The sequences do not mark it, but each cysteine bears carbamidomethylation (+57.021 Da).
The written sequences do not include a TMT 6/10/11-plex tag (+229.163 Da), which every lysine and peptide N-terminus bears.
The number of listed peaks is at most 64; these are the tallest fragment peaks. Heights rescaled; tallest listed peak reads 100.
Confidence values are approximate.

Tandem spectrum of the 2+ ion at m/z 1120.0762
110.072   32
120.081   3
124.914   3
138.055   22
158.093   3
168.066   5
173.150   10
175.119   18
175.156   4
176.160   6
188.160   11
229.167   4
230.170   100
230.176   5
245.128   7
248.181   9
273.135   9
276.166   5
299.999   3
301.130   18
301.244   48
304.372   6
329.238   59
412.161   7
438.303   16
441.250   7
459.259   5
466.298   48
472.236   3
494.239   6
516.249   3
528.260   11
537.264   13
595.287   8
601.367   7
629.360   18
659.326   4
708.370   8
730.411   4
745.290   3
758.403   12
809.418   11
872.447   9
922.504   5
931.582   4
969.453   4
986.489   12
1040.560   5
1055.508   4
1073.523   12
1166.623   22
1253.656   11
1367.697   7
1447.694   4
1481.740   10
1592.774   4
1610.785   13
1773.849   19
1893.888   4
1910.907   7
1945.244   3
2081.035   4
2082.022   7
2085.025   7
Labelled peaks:
- 175.119: y1
- 276.166: y2
- 494.239: y4
- 595.287: y5
- 708.370: y6
- 809.418: y7
- 922.504: y8
- 1166.623: y10
- 1253.656: y11
- 1367.697: y12
- 1481.740: y13
- 1610.785: y14
- 1773.849: y15
- 1910.907: y16
- 329.238: b1
- 466.298: b2
- 629.360: b3
- 758.403: b4
- 872.447: b5
- 986.489: b6
- 1073.523: b7
- 659.326: b9^2
- 158.093: y1-17
- 1592.774: y14-18
- 1893.888: y16-17
- 1055.508: b7-18
- 301.244: a1
- 438.303: a2
- 601.367: a3
- 730.411: a4
- 245.128: int(PF)
- 273.135: int(HY-28)
- 301.130: int(HY)
- 459.259: int(PFLT)
- 110.072: immonium H
- 120.081: immonium F
- 230.170: tag ion
ID: VHYENNSPFLTITSMTR
Confidence: 99%
Modified residues: only the fixed ones
Formula: C96[13C]4H156N25[15N]O30S
Precursor error: +3.2 ppm
Bonds covered: 14 of 16
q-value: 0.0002
Protein match: Dolichyl-diphosphooligosaccharide--protein glycosyltransferase subunit 1 (RPN1, P04843)
Residues: 216-232
Neutral mass: 2238.138 Da
Order not fixed by the main ion series: P8-F9, S14-M15

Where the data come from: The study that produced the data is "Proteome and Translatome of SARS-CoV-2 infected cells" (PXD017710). Sample species: Homo sapiens. Sample details: run type: fraction series; material: cells; fraction: 8. Cleaved with trypsin. Acquired on Q Exactive HF with HCD.